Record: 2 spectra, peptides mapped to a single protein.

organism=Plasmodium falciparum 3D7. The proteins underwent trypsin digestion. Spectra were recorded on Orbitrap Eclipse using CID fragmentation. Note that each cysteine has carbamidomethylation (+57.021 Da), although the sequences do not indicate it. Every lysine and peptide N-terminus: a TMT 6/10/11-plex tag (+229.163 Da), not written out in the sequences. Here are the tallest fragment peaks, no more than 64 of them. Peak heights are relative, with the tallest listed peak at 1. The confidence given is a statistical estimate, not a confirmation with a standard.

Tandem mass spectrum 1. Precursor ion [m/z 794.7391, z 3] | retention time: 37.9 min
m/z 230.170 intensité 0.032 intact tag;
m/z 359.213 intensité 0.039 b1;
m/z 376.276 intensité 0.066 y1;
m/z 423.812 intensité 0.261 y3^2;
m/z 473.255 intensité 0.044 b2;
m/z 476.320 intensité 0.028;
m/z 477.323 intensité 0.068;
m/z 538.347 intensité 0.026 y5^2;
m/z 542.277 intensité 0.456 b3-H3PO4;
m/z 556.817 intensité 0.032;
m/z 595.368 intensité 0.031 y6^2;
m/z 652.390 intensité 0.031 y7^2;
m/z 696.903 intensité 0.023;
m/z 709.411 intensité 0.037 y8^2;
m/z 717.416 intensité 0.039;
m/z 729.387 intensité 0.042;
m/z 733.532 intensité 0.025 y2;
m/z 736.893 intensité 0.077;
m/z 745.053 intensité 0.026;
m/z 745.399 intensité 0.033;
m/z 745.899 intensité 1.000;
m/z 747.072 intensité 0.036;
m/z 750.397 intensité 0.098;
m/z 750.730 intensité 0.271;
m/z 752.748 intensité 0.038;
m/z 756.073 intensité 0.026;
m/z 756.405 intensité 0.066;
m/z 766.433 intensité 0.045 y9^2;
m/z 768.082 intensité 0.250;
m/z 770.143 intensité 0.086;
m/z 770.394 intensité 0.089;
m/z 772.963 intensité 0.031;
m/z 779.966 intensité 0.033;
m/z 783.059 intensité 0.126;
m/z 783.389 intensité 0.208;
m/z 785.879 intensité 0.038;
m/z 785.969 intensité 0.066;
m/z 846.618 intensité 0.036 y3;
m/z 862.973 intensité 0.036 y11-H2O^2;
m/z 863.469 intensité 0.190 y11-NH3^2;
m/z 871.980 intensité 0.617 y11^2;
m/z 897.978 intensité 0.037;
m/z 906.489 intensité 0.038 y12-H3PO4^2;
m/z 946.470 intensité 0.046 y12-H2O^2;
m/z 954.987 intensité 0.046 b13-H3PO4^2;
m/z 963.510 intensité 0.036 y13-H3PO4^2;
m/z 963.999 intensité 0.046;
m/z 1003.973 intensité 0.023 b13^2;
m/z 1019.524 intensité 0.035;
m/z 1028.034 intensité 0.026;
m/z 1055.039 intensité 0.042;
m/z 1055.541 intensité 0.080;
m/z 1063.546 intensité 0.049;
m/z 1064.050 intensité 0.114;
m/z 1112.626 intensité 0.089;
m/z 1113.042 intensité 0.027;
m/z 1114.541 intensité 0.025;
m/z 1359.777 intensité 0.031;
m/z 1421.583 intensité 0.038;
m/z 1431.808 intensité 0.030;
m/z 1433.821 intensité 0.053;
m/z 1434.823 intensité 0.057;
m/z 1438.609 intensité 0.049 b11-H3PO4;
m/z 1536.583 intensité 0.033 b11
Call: ENS(ph)PNNNNNNDLKK
Confidence: 0.99

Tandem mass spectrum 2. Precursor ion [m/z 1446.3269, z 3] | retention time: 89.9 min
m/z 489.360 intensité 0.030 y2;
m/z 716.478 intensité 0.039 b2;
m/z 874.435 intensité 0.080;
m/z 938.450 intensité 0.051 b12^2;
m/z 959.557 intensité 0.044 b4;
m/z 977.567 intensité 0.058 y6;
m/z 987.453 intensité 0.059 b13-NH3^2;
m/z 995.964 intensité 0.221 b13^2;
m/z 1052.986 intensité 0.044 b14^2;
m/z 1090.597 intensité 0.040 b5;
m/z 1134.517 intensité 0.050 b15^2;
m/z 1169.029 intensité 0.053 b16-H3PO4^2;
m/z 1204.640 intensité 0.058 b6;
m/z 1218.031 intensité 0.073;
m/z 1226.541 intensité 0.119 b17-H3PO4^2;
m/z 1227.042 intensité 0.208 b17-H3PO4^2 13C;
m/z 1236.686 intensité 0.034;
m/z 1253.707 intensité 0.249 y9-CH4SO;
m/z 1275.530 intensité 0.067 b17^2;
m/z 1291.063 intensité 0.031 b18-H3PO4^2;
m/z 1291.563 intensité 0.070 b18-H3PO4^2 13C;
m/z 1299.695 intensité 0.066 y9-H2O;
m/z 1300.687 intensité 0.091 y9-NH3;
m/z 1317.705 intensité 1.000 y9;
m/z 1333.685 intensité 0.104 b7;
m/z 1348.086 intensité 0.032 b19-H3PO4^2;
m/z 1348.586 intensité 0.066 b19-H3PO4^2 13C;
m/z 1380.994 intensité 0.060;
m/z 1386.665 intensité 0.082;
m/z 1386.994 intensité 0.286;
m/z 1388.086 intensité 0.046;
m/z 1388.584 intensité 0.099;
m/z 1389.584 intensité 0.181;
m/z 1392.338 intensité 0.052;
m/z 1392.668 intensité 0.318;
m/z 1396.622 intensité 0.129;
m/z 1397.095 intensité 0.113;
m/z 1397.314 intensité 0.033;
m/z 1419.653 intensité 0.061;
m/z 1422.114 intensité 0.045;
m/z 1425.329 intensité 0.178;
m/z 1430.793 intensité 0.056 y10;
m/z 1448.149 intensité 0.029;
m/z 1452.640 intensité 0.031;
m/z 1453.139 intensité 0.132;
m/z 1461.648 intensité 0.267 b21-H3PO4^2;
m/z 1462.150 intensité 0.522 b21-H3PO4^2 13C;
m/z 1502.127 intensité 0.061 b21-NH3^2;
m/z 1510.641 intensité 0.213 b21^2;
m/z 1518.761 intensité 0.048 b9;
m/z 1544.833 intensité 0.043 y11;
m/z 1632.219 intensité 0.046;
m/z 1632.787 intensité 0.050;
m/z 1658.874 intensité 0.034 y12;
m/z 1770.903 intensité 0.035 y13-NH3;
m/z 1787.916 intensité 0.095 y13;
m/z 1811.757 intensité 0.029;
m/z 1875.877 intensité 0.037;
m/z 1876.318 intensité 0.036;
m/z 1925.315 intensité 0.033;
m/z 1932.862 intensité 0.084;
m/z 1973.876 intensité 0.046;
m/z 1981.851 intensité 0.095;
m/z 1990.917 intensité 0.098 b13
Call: KENEMNEANNNEDNYS(ph)DENNIPNENM(ox)NIIK
Confidence: 0.99

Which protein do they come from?
Uncharacterized protein (PF3D7_1366300, A0A5K1K933).